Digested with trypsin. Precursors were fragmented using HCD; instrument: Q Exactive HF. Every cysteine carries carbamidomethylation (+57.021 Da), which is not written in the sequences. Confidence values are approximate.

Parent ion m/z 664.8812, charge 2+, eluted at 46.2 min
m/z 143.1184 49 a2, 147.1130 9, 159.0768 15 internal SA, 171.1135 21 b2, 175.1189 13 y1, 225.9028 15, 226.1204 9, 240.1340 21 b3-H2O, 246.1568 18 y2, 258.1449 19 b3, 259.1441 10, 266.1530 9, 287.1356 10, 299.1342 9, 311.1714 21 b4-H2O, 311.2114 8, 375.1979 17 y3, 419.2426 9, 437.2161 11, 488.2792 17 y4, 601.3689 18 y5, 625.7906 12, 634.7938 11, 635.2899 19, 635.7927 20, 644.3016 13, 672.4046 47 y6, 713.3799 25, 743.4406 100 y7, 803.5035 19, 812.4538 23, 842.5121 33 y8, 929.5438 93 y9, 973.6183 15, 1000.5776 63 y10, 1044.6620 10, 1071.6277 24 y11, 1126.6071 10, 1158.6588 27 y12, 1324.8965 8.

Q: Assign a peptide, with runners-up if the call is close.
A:
  GISAASVAALLEAR: very strong, 99%